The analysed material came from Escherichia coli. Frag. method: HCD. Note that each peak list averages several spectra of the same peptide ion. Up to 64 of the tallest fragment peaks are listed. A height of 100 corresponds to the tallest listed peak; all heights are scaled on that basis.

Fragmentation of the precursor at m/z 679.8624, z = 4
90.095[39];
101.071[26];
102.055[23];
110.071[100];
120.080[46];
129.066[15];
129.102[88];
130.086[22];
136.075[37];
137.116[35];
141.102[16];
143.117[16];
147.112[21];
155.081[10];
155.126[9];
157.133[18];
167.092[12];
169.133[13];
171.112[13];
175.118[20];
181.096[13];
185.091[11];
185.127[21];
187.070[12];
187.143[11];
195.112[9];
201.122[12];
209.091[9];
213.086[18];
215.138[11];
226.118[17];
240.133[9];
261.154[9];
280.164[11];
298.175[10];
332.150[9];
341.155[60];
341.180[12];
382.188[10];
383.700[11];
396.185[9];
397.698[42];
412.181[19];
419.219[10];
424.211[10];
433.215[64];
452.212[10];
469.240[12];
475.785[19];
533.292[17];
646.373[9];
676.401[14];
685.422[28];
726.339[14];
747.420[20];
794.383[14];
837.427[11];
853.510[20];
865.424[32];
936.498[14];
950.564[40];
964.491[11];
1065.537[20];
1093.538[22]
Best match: AGNFQRTGNRHDLAVEPPAPTVLQK 0.90
Theoretical neutral mass: 2715.4205 Da; From protein: Phosphopentomutase (deoB, P0A6K6); Location: 221-245; Protein's organism: Escherichia coli
Identified fragments:
- 147.112: y1
- 685.422: y6
- 853.510: y8
- 950.564: y9
- 475.785: y9^2
- 129.066: b2
- 452.212: b12^3
- 129.102: y1-H2O
- 130.086: y1-NH3
- 101.071: a2
- 280.164: internal PTV-H2O
- 298.175: internal PTV
- 102.055: Imm-E
- 110.071: Imm-H
- 120.080: Imm-F